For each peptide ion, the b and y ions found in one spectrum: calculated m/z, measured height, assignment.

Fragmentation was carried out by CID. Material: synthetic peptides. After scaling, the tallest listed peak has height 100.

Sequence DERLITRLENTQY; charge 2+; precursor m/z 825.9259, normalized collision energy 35
* {499.293, 1} "b8++"
* {563.814, 4} "b9++"
* {620.836, 2} "b10++"
* {627.346, 2} "b5"
* {654.273, 2} "y5"
* {671.360, 2} "b11++"
* {703.891, 15} "y11++"
* {728.394, 1} "b6"
* {735.389, 10} "b12++"
* {767.357, 3} "y6"
* {768.412, 100} "y12++"
* {1024.506, 2} "y8"
* {1137.590, 1} "y9"
* {1250.674, 3} "y10"

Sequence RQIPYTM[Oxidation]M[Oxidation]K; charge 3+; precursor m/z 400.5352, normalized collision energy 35
* {248.156, 67} "b4++"
* {271.619, 17} "y4++"
* {285.167, 50} "b2"
* {329.687, 25} "b5++"
* {380.211, 33} "b6++"
* {398.251, 25} "b3"
* {441.184, 25} "y3"
* {495.304, 8} "b4"
* {527.246, 25} "b8++"
* {542.231, 100} "y4"
* {658.367, 8} "b5"
* {705.295, 33} "y5"
* {802.347, 25} "y6"

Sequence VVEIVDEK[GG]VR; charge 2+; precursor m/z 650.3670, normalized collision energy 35
* {199.144, 12} "b2"
* {274.187, 10} "y2"
* {328.187, 34} "b3"
* {380.701, 1} "y5++"
* {430.235, 6} "y6++"
* {441.271, 38} "b4"
* {486.777, 7} "y7++"
* {513.777, 3} "b8++"
* {516.325, 23} "y3"
* {540.339, 19} "b5"
* {551.299, 55} "y8++"
* {600.833, 10} "y9++"
* {645.368, 12} "y4"
* {655.366, 2} "b6"
* {760.395, 100} "y5"
* {784.409, 8} "b7"
* {859.463, 97} "y6"
* {972.547, 38} "y7"
* {1026.547, 7} "b8"
* {1101.590, 32} "y8"
* {1125.615, 15} "b9"

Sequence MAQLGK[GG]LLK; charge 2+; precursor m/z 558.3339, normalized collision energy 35
* {203.085, 7} "b2"
* {260.197, 10} "y2"
* {331.143, 38} "b3"
* {373.281, 15} "y3"
* {444.228, 24} "b4"
* {457.295, 29} "y7++"
* {485.281, 2} "b8++"
* {492.814, 24} "y8++"
* {501.249, 31} "b5"
* {615.419, 12} "y4"
* {672.440, 100} "y5"
* {743.387, 9} "b6"
* {785.524, 55} "y6"
* {856.471, 13} "b7"
* {913.583, 23} "y7"
* {969.555, 37} "b8"
* {984.620, 6} "y8"

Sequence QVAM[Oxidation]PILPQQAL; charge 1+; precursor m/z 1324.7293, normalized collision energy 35
* {459.256, 3} "y4"
* {556.309, 100} "y5"
* {656.344, 3} "b6"
* {669.393, 44} "y6"
* {769.428, 74} "b7"
* {782.477, 3} "y7"
* {866.480, 5} "b8"
* {879.530, 77} "y8"
* {994.539, 13} "b9"
* {1026.565, 30} "y9"
* {1097.602, 12} "y10"
* {1122.598, 20} "b10"
* {1193.635, 51} "b11"
* {1196.671, 4} "y11"

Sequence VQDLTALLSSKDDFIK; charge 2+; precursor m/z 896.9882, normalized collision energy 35
* {260.197, 2} "y2"
* {343.161, 11} "b3"
* {407.265, 11} "y3"
* {456.245, 4} "b4"
* {470.243, 3} "y8++"
* {522.292, 18} "y4"
* {557.293, 4} "b5"
* {583.327, 6} "y10++"
* {618.845, 5} "y11++"
* {628.330, 9} "b6"
* {637.319, 15} "y5"
* {669.369, 7} "y12++"
* {693.859, 4} "b13++"
* {725.911, 33} "y13++"
* {741.414, 17} "b7"
* {765.414, 16} "y6"
* {767.393, 8} "b14++"
* {783.425, 29} "y14++"
* {823.935, 4} "b15++"
* {847.454, 10} "y15++"
* {852.446, 40} "y7"
* {854.498, 11} "b8"
* {939.478, 100} "y8"
* {941.530, 5} "b9"
* {1028.562, 2} "b10"
* {1052.562, 74} "y9"
* {1156.657, 2} "b11"
* {1165.646, 50} "y10"
* {1236.683, 48} "y11"
* {1271.684, 24} "b12"
* {1337.731, 41} "y12"
* {1386.711, 21} "b13"
* {1450.815, 4} "y13"
* {1533.780, 14} "b14"
* {1565.842, 16} "y14"
* {1646.864, 16} "b15"

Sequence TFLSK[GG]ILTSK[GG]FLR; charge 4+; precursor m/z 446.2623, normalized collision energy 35
* {175.119, 3} "y1"
* {249.123, 21} "b2"
* {288.203, 6} "y2"
* {289.168, 2} "y6+++"
* {326.863, 3} "y7+++"
* {339.208, 3} "y4++"
* {346.192, 3} "b5++"
* {362.207, 6} "b3"
* {382.724, 12} "y5++"
* {402.734, 6} "b6++"
* {433.248, 49} "y6++"
* {435.271, 25} "y3"
* {449.926, 2} "b10+++"
* {459.276, 5} "b7++"
* {474.281, 17} "y10+++"
* {489.790, 42} "y7++"
* {498.949, 1} "b11+++"
* {509.800, 4} "b8++"
* {511.975, 100} "y11+++"
* {536.643, 1} "b12+++"
* {546.332, 12} "y8++"
* {560.998, 6} "y12+++"
* {667.401, 2} "y9++"
* {674.385, 2} "b10++"
* {677.409, 2} "y4"
* {691.377, 3} "b5"
* {710.917, 4} "y10++"
* {764.441, 2} "y5"
* {804.461, 5} "b6"